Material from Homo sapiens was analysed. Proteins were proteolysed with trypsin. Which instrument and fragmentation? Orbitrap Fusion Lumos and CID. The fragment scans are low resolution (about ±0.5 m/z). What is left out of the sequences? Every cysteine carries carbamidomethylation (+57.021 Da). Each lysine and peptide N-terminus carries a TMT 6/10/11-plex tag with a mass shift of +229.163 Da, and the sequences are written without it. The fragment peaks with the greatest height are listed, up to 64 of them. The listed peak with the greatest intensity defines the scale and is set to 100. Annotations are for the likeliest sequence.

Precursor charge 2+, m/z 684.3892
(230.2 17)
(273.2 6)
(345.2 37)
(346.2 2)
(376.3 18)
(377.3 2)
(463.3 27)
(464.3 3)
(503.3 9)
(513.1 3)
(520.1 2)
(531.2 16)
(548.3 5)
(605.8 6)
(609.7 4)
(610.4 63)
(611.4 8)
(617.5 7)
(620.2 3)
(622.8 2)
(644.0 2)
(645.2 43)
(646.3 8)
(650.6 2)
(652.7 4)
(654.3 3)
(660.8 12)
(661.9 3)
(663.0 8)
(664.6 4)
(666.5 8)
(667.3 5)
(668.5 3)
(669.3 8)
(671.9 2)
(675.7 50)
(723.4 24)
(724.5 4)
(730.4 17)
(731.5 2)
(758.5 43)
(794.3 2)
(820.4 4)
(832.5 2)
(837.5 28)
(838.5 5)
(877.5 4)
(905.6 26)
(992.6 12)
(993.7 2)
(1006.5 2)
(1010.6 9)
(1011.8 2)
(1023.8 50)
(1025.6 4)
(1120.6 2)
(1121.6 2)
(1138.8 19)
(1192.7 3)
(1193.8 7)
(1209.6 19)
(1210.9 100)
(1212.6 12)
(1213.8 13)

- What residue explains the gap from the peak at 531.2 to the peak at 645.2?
  The gap is 114.0, which matches asparagine (N), residue mass 114.0.

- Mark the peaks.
  y1 (376.3), y2 (463.3), y3 (610.4), y4 (723.4), y5 (837.5), y6 (1023.8), b1 (345.2), b2 (531.2), b3 (645.2), b4 (758.5), b5 (905.6), b6 (992.6), y6-NH3 (1006.5), a2 (503.3), a3 (617.5), a4 (730.4), a5 (877.5), parent-H2O^2 (675.7), y1+i (377.3), y2+i (464.3), y3+i (611.4), b3+i (646.3), y4+i (724.5), y5+i (838.5), b6+i (993.7)

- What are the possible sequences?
  DWNIFSK - 0.99

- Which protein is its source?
  Macrophage colony-stimulating factor 1 (CSF1, P09603), residues 163 to 169.

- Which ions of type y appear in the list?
  y1, y2, y3, y4, y5 and y6.

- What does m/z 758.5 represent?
  m/z 758.5 corresponds to b4, i.e. the first 4 residues (DWNI), charge 1+.